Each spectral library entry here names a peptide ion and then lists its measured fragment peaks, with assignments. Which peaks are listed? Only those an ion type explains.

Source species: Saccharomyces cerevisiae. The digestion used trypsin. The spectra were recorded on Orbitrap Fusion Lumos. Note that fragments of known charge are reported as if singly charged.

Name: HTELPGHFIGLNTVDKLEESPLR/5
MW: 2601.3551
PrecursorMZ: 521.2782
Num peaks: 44
183.149 10 int(LP-CO)
193.132 13 y3++
211.144 7 int(LP)
239.114 10 b2
244.130 8 int(DK)
288.204 8 y2
357.214 6 int(DKL)
368.158 6 b3
368.231 6 y3-NH3
385.257 47 y3
472.289 37 y4
481.241 10 b4
583.320 8 y5-H2O
601.331 24 y5
635.317 17 b6
712.364 6 y6-H2O
730.374 53 y6
744.380 26 a7
754.365 16 b7-H2O
772.375 78 b7
807.407 5 b15-H2O++
825.444 5 y7-H2O
843.457 61 y7
891.449 12 a8
901.432 17 b8-H2O
919.443 56 b8
971.553 20 y8
1004.532 9 y18-NH3++
1014.518 7 b9-H2O
1032.527 24 b9
1068.568 10 y9-H2O
1071.539 23 b10-H2O
1086.580 60 y9
1089.549 100 b10
1174.637 15 a11
1185.648 29 y10
1202.637 29 b11
1286.695 20 y11
1298.664 7 b12-H2O
1316.675 22 b12
1382.723 25 y12-H2O
1399.720 18 b13-H2O
1417.723 4 b13
1553.833 6 y14-NH3
Match confidence: 99%